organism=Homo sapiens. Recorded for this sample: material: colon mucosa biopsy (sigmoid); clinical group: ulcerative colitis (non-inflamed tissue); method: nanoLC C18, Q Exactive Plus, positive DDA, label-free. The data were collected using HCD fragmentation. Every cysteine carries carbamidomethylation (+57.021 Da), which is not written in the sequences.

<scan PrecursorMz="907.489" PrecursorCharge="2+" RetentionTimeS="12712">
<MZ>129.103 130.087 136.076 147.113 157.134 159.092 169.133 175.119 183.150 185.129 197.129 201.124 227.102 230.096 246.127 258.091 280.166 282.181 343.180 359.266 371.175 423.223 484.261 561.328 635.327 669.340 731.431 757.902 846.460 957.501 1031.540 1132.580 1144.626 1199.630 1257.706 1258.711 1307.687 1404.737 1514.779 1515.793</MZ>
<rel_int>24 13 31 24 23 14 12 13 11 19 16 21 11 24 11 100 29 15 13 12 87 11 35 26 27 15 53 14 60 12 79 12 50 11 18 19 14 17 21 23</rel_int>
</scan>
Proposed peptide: LSVPCILGQN[Deamidated]GISDLVK
How sure: 99%
Molecular formula: C79H136N20O26S
Monoisotopic mass: 1812.9655 Da
Taxon: Homo sapiens
Stretches of unproven order: L1-S2, P4-C5, G8-Q9, G11-I12, S13-D14, L15-V16
Peak assignments:
ion	m/z
y1-H2O	129.103
y1-NH3	130.087
y1	147.113
internal VP-CO	169.133
internal VP	197.129
b2	201.124
internal PC-CO	230.096
internal PC	258.091
b3-H2O	282.181
y3	359.266
internal PCI	371.175
internal PCIL	484.261
y5	561.328
internal PCILGQ	669.340
y7	731.431
y14^2	757.902
y8	846.460
y10	1031.540
y11	1144.626
y12	1257.706
y12 13C	1258.711
y14	1514.779
y14 13C	1515.793